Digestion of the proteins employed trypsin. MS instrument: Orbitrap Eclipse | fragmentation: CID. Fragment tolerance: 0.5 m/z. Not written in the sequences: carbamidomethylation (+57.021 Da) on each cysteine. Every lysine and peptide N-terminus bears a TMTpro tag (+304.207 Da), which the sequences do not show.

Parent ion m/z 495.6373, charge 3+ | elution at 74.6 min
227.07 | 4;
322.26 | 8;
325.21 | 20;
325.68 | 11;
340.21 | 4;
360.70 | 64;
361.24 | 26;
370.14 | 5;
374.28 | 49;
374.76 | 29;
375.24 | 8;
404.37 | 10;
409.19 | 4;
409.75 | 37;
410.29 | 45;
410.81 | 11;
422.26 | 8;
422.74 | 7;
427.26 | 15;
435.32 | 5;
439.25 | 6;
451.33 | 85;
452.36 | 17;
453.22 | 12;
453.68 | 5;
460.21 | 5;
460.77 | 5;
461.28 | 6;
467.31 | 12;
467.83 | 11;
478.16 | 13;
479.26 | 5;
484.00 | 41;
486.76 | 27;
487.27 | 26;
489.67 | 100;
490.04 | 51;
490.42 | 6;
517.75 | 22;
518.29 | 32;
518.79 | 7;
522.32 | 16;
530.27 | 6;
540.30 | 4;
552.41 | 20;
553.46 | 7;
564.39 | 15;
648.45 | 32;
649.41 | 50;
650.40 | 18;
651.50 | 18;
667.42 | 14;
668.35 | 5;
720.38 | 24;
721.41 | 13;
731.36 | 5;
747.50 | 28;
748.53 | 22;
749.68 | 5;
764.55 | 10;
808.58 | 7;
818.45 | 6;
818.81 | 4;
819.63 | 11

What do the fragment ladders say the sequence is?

Precursor m/z 495.6373, charge 3+, neutral mass 1483.890 Da.

Starting from water plus a proton (19.018), the y series reads from the C-terminus:
y1 451.33: +432.31 = K(+304.21)
y2 552.41: +101.08 = T
y3 667.42: +115.01 = D
From the last y ion to the intact peptide (MH+): 817.48 = a gap (residues unknown)

b series | from N-terminus | start H+ (1.007):
b1 404.37: +403.36 = V with the terminal +304.21
b3 648.45: +244.08 = perhaps D + E, or F + P, or L/I + M, or M(+15.99) + P (order unknown)
b4 747.50: +99.05 = V
b5 818.45: +70.95 = A
End of the b ladder to MH+ - H2O: 648.44 = a gap (residues unknown)

These steps get as far as V<244.08>VADTK, leaving the gaps open.

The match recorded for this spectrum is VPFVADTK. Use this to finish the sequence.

244.08: PF, 244.121 by calculation
Calculated mass 1483.890 Da; observed 1483.890 Da.

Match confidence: 0.99
Explained peaks: {"374.28": "b4++", "404.37": "b1", "409.75": "b5++", "451.33": "y1", "452.36": "y1 iso1", "467.31": "b6++", "489.67": "p-H2O+++", "518.29": "b7++", "552.41": "y2", "553.46": "y2 iso1", "648.45": "b3", "667.42": "y3", "668.35": "y3 iso1", "747.50": "b4", "818.45": "b5"}